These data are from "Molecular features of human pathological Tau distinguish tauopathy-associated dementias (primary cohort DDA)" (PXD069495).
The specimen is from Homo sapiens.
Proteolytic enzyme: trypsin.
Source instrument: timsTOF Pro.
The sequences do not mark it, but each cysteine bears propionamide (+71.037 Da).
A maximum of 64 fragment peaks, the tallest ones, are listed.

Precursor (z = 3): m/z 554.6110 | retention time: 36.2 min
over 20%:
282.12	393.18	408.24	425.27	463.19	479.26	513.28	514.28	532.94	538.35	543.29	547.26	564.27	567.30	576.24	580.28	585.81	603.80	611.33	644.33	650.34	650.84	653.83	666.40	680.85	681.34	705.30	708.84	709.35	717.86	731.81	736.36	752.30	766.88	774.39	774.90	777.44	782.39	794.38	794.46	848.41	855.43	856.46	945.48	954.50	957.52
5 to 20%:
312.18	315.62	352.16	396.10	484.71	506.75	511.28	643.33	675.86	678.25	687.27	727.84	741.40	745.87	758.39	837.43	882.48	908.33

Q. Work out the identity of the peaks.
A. 312.18 y2 | 425.27 y3 | 538.35 y4 | 666.40 y5 | 794.46 y6 | 957.52 y7 | 479.26 y7 2+ | 543.29 y8 2+ | 680.85 y10 2+ | 705.30 b6 | 408.24 y3-NH3 | 777.44 y6-NH3 | 736.36 y11-H2O 2+ | 687.27 b6-H2O | 393.18 internal-TQY

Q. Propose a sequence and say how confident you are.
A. TAECTQYQQILHR, 99%